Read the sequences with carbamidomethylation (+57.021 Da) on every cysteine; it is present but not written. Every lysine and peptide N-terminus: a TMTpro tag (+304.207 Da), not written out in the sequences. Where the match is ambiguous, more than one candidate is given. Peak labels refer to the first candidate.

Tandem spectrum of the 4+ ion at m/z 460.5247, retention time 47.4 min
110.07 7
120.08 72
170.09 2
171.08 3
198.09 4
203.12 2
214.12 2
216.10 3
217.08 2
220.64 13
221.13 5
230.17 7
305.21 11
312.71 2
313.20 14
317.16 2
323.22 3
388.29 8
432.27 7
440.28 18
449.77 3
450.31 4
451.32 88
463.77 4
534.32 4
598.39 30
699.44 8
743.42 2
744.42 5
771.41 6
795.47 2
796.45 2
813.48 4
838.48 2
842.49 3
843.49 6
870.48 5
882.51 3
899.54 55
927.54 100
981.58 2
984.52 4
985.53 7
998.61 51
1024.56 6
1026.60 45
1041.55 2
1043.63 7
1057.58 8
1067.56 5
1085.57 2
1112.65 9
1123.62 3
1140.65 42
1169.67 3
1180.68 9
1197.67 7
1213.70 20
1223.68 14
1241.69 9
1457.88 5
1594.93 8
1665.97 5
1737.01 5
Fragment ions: {"y1 +K": 451.32, "y2 +F": 598.39, "y3 +T": 699.44, "y4 +N": 813.48, "b5": 927.54, "b6 +V": 1026.60, "b7 +N": 1140.65, "b8 +T": 1241.69, "y4-H2O": 795.47, "y4-NH3": 796.45, "b7-NH3": 1123.62, "b8-H2O": 1223.68, "a5": 899.54, "a6": 998.61, "a7": 1112.65, "a8": 1213.70, "int. NT-H2O": 198.09, "int. VN": 214.12, "int. NT": 216.10, "Imm-F": 120.08, "intact tag": 305.21}
Likeliest peptide: RVGFYVNTFK
Match confidence: confident
Competing matches: none
Formula: C75[13C]14H137N17[15N]4O20; Calculated mass: 1838.0700 Da; Error: -0.2 ppm; Share of listed intensity explained: 71%; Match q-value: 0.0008; Protein: Amphiphysin (Amph, O08838); Position in protein: 198-207; Residues whose order the peaks leave open: R1-Y5

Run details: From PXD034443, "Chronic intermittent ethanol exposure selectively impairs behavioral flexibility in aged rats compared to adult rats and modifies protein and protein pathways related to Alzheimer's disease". The biological source of the sample is Rattus norvegicus. The sample: material: hippocampus; time: young adult (8 weeks old at start); tmt mix: ethanol gavage and water gavage rats; fraction: 24. Enzyme: trypsin. Instrument used: Q Exactive HF.